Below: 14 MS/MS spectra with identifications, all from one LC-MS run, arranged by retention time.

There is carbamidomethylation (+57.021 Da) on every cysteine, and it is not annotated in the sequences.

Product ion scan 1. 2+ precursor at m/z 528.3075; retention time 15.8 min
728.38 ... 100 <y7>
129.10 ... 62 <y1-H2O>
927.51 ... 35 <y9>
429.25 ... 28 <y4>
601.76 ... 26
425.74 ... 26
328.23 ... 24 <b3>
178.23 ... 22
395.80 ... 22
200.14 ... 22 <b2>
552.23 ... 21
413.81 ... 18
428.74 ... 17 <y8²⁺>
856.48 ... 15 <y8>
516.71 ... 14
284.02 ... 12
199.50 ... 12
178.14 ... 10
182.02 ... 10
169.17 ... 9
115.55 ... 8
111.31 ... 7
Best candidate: KAKPAMPQGK, 0.90
Mods: none
Protein match: ATP-citrate synthase (Acly, Q91V92)
Organism: Mus musculus
Order not shown by the fragments: P4-M6, P7-K10

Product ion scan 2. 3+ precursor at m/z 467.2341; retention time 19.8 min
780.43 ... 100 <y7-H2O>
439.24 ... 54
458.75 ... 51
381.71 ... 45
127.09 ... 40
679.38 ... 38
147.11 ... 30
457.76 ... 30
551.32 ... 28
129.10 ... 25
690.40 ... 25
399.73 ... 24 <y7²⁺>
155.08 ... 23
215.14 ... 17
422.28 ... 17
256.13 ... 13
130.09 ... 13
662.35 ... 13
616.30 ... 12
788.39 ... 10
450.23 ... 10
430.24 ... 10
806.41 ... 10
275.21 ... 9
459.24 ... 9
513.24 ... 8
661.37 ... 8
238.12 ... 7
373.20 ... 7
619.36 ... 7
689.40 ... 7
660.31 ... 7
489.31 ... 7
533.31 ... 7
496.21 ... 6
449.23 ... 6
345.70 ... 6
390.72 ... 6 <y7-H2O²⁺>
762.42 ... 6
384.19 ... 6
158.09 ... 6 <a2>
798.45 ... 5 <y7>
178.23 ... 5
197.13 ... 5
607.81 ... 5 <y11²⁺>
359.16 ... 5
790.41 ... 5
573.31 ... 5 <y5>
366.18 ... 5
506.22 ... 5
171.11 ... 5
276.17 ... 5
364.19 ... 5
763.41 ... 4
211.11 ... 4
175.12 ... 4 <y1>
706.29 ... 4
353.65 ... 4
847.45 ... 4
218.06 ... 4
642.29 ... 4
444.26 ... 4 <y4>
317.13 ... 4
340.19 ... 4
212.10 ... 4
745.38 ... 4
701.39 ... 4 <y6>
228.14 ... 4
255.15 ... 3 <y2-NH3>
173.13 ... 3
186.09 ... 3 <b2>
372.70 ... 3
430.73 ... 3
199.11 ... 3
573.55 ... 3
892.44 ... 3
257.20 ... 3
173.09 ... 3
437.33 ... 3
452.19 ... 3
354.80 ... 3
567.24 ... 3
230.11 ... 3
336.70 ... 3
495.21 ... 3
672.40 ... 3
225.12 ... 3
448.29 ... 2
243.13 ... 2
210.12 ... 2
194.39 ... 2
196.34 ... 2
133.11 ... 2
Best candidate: NATEADPKETAPR, 0.90
Mods: none
Protein match: Condensin complex subunit 1 (Ncapd2, Q8K2Z4)
Organism: Mus musculus
Order not shown by the fragments: N1-A2, T3-D6, T10-P12
Probable second peptide in the scan: GPTQEFKK, 2+, precursor 467.75. Ions: 147.11 = y1; 155.08 = b2; 256.13 = b3; 275.21 = y2; 422.28 = y3; 513.24 = b5; 551.32 = y4; 660.31 = b6; 679.38 = y5

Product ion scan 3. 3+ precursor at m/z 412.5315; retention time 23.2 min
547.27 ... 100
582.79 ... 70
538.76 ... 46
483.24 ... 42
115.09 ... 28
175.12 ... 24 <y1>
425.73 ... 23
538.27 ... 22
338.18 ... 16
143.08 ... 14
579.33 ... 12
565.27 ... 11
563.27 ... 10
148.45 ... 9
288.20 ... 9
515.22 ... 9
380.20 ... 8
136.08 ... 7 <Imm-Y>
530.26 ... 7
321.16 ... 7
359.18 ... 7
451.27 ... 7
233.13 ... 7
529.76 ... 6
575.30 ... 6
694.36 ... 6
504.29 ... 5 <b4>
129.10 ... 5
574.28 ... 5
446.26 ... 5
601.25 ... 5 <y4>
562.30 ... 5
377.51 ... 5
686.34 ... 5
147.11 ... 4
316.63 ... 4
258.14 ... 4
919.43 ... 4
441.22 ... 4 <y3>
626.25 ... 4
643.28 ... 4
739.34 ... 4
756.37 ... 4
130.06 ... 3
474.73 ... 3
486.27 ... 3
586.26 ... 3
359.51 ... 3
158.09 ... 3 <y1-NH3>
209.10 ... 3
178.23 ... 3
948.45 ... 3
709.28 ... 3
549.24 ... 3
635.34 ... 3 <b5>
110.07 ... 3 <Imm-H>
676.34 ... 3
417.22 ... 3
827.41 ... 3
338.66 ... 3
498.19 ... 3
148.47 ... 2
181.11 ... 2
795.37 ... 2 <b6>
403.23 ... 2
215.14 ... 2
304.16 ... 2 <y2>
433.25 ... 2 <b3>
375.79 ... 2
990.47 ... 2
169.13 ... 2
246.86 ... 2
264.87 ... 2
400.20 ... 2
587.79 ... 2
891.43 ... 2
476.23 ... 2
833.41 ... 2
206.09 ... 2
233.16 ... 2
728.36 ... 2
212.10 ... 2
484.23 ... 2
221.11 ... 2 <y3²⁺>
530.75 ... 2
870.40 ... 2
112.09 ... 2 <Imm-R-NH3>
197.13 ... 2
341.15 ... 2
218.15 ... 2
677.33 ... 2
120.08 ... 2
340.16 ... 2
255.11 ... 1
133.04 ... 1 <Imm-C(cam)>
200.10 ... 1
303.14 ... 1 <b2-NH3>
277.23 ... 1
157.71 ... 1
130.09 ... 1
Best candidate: RYIAMCHER, 0.90
Mods: only the fixed ones
Protein match: DNA replication licensing factor MCM7 (Mcm7, Q61881)
Organism: Mus musculus
Order not shown by the fragments: R1-I3

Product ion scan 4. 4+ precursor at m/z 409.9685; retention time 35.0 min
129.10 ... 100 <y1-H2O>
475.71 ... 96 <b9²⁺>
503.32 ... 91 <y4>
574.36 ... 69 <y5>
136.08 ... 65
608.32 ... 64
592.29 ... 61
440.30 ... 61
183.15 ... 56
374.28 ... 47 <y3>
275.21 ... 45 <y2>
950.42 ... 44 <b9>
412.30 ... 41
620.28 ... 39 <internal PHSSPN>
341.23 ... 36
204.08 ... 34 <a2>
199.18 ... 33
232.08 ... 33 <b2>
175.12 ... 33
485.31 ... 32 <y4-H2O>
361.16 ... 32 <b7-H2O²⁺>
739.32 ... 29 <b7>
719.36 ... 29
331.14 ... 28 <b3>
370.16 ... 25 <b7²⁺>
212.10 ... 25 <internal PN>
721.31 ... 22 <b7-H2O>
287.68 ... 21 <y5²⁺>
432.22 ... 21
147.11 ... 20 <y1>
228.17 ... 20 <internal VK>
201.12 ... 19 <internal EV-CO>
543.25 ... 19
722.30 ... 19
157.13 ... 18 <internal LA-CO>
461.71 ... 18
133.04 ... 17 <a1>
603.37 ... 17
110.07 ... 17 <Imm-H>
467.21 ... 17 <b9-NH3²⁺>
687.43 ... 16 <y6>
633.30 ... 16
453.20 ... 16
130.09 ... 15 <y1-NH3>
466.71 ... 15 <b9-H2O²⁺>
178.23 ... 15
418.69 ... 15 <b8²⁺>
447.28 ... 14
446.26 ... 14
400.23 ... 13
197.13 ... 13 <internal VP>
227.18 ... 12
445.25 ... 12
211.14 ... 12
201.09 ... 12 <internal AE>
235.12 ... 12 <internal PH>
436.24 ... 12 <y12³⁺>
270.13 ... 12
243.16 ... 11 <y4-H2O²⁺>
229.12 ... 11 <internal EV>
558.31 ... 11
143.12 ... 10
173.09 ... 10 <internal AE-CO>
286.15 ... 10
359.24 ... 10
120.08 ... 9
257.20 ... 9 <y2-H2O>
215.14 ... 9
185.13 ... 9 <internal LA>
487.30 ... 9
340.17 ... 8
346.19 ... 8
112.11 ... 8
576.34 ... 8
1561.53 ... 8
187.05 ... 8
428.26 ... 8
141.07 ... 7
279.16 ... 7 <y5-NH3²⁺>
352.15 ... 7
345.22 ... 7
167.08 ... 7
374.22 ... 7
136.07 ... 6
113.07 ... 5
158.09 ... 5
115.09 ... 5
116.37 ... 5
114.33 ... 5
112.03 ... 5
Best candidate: CAVPHSSPNLAEVKK, 0.99
Mods: only the fixed ones
Protein match: Protein deacetylase HDAC6 (Hdac6, Q9Z2V5)
Organism: Mus musculus
Order not shown by the fragments: C1-A2, P4-S7

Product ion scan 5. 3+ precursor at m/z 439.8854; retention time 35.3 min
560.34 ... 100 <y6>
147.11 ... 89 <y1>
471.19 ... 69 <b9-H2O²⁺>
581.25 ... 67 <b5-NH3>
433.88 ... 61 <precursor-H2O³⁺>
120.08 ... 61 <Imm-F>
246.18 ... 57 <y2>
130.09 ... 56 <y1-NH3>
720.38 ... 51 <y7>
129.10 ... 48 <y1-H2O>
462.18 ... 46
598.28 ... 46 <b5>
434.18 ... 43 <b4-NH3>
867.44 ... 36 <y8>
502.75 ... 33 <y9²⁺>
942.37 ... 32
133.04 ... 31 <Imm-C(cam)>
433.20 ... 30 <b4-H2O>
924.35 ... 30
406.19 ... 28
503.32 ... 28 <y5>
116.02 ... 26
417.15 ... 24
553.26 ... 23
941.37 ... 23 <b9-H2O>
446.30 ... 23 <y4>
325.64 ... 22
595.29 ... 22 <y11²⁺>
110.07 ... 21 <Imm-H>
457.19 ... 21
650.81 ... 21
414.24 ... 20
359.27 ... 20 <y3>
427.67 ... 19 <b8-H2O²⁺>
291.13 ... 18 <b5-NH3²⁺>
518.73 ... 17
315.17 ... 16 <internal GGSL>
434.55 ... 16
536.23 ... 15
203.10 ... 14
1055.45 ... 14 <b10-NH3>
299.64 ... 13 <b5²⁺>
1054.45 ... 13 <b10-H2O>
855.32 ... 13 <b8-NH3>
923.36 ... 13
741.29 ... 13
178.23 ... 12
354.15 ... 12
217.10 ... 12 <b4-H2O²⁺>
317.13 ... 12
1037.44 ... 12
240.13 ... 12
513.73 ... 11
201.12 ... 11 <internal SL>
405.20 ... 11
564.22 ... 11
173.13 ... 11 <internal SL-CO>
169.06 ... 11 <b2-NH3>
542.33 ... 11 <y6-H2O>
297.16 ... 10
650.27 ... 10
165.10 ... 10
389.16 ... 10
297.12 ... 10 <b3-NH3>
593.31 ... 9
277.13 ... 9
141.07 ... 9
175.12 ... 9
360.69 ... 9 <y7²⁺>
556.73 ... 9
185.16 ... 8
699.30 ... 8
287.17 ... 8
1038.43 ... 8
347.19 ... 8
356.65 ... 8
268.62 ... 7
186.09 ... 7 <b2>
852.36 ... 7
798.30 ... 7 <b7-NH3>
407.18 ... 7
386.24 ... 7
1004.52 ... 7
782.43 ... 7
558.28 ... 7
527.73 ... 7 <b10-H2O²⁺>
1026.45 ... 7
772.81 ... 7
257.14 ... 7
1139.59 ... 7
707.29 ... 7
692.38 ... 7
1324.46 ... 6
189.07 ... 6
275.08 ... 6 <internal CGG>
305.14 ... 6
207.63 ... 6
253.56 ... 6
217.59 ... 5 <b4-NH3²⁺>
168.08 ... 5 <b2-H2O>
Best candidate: QGQHFCGGSLVK, 0.99
Mods: only the fixed ones
Protein match: Hepatocyte growth factor-like protein (Mst1, P26928)
Organism: Mus musculus
Order not shown by the fragments: none

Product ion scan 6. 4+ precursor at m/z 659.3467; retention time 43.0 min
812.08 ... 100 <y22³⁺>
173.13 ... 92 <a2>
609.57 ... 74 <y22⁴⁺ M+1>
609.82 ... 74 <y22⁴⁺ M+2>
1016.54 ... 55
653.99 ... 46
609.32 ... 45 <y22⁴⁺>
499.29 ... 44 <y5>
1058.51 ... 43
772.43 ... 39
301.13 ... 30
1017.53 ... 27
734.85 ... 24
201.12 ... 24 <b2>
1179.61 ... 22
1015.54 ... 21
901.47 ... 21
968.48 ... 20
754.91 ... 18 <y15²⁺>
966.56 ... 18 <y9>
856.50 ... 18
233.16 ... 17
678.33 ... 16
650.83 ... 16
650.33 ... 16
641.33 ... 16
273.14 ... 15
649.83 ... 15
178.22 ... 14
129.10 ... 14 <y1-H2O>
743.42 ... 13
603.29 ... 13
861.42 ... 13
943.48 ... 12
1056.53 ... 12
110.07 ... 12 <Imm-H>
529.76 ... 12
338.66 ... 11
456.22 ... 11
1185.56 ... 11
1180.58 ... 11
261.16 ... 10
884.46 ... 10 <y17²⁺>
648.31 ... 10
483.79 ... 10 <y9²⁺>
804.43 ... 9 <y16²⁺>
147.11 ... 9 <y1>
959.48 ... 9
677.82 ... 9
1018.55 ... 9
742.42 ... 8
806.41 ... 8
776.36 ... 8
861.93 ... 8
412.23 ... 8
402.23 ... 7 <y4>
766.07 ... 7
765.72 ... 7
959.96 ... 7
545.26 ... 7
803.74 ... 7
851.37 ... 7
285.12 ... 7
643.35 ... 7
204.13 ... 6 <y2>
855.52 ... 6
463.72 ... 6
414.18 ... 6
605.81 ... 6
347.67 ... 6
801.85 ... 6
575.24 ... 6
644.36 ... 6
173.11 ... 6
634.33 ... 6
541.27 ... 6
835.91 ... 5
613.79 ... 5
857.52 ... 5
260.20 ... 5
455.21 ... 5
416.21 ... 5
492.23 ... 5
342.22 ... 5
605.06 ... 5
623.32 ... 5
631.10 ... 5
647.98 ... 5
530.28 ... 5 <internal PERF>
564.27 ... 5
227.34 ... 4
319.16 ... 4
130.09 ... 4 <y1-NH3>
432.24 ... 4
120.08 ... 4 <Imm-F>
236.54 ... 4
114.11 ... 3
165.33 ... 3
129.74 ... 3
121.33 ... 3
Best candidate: TVPERFHCVGGSVQNPEKIPPTGK, 0.90
Mods: only the fixed ones
Protein match: Neuroendocrine convertase 2 (Pcsk2, P21661)
Organism: Mus musculus
Order not shown by the fragments: T1-V2, P3-H7, G10-N15, P16-I19, P21-T22
Probable second peptide in the scan: LFDSTTLEHQK, 2+, precursor 659.84. Ions: 261.16 = b2; 412.23 = y3; 541.27 = y4; 564.27 = b5; 943.48 = y8; 1058.51 = y9

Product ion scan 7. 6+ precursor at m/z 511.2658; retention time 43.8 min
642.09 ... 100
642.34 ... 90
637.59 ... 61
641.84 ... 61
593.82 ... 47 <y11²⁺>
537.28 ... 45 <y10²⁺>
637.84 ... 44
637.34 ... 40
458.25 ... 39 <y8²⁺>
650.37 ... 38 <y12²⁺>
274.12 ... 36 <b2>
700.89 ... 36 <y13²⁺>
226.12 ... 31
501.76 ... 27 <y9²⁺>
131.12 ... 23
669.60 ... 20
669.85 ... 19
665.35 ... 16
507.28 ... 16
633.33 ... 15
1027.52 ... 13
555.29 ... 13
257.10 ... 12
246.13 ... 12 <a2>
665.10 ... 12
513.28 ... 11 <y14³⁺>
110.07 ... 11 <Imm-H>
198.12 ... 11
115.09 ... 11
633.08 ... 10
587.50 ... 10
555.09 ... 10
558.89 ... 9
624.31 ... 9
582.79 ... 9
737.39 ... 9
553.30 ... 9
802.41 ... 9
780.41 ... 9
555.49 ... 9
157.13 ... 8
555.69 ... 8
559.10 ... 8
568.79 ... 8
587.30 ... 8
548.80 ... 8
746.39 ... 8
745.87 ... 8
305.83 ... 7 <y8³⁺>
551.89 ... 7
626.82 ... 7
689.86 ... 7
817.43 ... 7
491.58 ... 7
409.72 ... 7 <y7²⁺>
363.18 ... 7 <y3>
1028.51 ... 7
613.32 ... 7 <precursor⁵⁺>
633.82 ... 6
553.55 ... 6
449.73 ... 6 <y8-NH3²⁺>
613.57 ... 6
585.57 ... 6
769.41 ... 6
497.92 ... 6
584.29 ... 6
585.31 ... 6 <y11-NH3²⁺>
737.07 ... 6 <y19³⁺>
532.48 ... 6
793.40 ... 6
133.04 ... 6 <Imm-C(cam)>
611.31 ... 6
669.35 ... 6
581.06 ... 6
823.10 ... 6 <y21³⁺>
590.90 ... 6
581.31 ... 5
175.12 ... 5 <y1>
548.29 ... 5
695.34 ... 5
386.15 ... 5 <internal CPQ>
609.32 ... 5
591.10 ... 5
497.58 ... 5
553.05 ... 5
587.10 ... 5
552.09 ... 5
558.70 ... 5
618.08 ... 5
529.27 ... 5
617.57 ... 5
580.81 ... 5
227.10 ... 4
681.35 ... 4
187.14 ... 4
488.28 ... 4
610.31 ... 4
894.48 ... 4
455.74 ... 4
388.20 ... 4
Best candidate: ICPQPEEHRIQHHTLLASPVRAEMGR, 0.99
Mods: only the fixed ones
Protein match: Alpha-2-macroglobulin (A2M, Q7SIH1)
Organism: Bos taurus
Order not shown by the fragments: I1-C2, P3-P5, H8-H12, V20-E23, M24-G25

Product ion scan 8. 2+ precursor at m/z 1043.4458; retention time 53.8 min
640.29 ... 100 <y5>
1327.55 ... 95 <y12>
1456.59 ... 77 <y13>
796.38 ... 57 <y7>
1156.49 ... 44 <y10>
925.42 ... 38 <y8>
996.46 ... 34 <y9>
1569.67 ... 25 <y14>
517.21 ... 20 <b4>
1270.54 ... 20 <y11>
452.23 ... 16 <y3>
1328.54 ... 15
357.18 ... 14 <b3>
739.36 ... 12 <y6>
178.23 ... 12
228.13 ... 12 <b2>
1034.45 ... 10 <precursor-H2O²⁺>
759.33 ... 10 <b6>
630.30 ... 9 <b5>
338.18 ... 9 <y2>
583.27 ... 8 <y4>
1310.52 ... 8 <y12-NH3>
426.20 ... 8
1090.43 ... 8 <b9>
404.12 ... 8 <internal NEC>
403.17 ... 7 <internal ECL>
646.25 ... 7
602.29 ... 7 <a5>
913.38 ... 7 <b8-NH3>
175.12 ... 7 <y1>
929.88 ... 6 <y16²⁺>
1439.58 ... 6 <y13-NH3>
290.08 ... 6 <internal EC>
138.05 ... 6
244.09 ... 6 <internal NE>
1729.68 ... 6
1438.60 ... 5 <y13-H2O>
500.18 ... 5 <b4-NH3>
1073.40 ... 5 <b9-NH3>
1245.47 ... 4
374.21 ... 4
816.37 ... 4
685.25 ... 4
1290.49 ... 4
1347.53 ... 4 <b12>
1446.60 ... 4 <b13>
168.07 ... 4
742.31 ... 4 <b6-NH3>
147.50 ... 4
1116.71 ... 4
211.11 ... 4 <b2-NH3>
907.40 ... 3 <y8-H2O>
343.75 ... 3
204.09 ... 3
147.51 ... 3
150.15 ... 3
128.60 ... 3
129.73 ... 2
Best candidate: LNECLEGNCAEGVGMNYR, 0.99
Mods: only the fixed ones
Protein match: Prothrombin (F2, P00735)
Organism: Bos taurus
Order not shown by the fragments: L1-N2

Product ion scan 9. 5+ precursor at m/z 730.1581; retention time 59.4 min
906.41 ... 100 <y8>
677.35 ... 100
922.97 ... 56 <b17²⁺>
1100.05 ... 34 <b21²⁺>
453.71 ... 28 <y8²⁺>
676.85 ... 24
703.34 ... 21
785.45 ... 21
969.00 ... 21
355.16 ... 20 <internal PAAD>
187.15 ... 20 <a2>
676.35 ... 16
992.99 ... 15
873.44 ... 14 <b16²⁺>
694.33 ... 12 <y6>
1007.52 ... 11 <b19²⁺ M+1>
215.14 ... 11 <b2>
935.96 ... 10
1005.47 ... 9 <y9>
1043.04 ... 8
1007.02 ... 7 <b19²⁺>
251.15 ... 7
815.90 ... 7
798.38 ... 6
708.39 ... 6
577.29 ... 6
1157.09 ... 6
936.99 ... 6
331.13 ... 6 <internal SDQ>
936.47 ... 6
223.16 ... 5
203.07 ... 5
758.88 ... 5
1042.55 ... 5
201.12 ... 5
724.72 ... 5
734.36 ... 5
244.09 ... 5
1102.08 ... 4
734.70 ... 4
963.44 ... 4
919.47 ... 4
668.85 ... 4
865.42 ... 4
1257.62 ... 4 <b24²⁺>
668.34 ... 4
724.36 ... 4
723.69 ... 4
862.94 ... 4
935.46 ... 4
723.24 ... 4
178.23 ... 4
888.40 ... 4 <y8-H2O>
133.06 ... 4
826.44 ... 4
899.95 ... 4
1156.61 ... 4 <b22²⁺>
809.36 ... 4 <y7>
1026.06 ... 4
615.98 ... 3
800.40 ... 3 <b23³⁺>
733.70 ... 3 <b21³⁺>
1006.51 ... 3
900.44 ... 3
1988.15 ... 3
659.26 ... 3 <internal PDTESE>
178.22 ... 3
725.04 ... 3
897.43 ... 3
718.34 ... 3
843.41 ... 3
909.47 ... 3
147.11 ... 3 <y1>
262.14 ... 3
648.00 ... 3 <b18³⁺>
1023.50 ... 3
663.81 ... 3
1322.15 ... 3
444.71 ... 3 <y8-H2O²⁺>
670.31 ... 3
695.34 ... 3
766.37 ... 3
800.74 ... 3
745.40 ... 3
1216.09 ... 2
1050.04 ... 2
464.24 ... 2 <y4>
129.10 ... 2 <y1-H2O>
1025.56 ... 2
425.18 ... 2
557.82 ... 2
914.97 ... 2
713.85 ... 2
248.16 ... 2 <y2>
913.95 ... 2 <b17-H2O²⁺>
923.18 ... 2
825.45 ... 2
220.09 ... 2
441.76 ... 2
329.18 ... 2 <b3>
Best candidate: TLNPEHLGQGGVQREEVPAADLSDQVPDTESETK, 0.99
Mods: none
Protein match: Complement C3 (C3, Q2UVX4)
Organism: Bos taurus
Order not shown by the fragments: T1-L2, P4-E16, A20-D21, T29-E30, S31-E32

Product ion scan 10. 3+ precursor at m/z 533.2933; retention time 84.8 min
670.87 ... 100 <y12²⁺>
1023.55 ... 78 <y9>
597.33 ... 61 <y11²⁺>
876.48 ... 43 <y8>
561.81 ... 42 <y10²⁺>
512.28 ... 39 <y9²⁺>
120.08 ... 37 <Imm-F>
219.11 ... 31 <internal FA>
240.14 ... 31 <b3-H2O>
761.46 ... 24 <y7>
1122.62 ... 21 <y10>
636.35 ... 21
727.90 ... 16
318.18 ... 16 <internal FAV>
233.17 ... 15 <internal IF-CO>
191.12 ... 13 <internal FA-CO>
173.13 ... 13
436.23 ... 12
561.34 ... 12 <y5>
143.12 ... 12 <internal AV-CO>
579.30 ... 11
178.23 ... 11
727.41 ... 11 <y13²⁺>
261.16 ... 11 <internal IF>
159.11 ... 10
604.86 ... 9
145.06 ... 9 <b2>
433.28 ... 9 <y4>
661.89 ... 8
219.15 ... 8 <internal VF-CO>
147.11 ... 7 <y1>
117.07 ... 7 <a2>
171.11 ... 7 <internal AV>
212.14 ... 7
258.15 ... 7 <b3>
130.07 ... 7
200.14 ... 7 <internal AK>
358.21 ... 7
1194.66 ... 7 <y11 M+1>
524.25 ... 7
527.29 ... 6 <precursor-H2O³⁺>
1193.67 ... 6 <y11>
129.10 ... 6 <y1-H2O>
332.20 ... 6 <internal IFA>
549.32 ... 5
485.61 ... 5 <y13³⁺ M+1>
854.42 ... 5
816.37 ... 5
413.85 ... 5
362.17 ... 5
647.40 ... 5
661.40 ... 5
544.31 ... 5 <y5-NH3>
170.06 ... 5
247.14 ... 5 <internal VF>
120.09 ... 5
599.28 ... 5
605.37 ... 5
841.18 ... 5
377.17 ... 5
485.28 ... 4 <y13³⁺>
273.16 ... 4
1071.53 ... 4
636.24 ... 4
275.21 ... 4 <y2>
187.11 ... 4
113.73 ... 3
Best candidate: GSIFAVFDSIQSAKK, 0.99
Mods: none
Protein match: Lupus La protein homolog (Ssb, P32067)
Organism: Mus musculus
Order not shown by the fragments: G1-S2, S9-I10, S12-A13

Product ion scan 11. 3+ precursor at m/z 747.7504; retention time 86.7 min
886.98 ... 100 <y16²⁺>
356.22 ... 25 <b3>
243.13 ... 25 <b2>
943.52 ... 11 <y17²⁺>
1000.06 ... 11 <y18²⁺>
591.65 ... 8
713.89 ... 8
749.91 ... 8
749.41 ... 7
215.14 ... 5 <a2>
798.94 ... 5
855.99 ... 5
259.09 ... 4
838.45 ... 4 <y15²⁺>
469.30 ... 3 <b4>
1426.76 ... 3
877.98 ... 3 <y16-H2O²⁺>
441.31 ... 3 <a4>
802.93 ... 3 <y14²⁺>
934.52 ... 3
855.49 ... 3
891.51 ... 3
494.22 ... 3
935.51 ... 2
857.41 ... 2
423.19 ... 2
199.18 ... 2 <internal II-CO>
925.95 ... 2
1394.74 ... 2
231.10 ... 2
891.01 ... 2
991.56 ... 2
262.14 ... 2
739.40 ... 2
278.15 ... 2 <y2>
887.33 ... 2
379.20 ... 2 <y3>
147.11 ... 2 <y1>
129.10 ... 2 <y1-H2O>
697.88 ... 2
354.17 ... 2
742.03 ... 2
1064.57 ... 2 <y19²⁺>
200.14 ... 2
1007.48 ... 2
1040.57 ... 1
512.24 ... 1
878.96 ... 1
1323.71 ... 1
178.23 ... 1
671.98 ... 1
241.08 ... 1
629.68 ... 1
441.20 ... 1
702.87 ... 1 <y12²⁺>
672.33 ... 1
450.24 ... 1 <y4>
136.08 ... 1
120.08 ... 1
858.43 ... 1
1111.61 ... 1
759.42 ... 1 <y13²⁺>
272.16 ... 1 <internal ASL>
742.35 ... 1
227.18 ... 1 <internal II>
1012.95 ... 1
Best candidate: LEIIPASLSCPRVEIIATMK, 0.99
Mods: only the fixed ones
Protein match: C-X-C motif chemokine 10 (Cxcl10, P17515)
Organism: Mus musculus
Order not shown by the fragments: S9-I16

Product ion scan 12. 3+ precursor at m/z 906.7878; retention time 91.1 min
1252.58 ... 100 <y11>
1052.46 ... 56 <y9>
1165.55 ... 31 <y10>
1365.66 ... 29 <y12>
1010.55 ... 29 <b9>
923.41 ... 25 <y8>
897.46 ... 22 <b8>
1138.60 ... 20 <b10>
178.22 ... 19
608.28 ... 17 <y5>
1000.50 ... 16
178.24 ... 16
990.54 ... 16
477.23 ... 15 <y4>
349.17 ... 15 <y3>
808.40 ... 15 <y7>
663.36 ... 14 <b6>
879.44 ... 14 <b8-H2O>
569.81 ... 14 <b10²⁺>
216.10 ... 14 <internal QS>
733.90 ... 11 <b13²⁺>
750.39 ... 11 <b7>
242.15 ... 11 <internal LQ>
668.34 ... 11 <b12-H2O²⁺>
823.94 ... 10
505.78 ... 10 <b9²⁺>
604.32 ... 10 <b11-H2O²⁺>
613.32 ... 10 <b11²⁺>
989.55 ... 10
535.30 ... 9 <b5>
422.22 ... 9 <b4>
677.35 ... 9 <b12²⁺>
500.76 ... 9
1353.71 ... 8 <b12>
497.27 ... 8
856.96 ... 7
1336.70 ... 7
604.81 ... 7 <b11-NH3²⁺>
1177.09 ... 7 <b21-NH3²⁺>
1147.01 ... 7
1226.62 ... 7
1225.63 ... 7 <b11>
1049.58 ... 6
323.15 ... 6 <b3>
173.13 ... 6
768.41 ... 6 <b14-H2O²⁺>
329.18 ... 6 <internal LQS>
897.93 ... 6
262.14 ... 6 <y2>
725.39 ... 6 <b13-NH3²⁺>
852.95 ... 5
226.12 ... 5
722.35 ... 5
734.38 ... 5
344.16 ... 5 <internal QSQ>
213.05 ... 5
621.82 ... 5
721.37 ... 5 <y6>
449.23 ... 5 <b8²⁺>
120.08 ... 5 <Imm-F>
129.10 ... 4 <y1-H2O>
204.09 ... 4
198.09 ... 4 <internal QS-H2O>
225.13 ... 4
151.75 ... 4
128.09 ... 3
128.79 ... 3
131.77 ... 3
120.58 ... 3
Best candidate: ANHVLQSFLQSQISIEDSIMQSDK, 0.99
Mods: none
Protein match: Guanylate-binding protein 7 (Gbp7, Q91Z40)
Organism: Mus musculus
Order not shown by the fragments: A1-H3, D23-K24

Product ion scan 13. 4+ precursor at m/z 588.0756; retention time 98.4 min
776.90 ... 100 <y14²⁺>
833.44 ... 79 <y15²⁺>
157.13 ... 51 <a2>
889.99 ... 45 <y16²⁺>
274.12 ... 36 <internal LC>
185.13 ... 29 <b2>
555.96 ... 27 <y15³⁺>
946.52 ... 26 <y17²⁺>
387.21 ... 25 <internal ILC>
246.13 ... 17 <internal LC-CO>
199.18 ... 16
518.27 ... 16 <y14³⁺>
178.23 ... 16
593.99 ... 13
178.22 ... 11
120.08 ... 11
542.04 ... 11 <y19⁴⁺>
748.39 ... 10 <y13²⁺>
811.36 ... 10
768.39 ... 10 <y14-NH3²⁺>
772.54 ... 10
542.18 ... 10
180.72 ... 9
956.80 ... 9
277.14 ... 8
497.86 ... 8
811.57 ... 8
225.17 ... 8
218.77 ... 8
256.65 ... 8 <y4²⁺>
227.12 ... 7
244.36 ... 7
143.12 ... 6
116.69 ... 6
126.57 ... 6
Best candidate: AILCLLLGGVERELENGSHIR, 0.90
Mods: only the fixed ones
Protein match: DNA replication licensing factor MCM3 (Mcm3, P25206)
Organism: Mus musculus
Order not shown by the fragments: A1-I2, L3-C4, G9-G17, S18-R21

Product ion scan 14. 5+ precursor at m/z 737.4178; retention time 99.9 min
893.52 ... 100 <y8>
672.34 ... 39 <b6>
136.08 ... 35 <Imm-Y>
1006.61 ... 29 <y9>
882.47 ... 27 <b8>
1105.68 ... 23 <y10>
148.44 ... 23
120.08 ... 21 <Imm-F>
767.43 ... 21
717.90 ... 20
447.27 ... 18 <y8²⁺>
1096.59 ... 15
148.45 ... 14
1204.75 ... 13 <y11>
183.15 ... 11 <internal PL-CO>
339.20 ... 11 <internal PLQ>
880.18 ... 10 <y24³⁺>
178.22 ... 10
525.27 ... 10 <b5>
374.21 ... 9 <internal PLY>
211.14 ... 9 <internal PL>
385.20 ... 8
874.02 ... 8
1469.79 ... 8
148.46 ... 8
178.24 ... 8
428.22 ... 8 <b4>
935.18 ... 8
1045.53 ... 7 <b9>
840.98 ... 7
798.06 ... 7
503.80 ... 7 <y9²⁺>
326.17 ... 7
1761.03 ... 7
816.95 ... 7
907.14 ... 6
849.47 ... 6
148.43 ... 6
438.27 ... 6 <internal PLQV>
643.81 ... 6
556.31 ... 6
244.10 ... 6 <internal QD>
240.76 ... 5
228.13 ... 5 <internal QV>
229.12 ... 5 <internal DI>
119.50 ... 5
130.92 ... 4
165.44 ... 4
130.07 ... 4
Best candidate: LAQDPFPLYPGELLEKDITPLQVVLPNTALHLK, 0.90
Mods: none
Protein match: Major vault protein (Mvp, Q9EQK5)
Organism: Mus musculus
Order not shown by the fragments: L1-D4, P7-L8, P10-Q22, P26-K33

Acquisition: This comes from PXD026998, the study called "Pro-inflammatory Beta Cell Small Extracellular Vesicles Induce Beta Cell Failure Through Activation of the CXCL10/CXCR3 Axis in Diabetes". The biological material was derived from Mus musculus. Experimental condition: strain: MIN6; material: small extracellular vesicles from beta cells; treatment: pro-inflammatory cytokines. Protease: trypsin. Instrument: Orbitrap Fusion Lumos, HCD.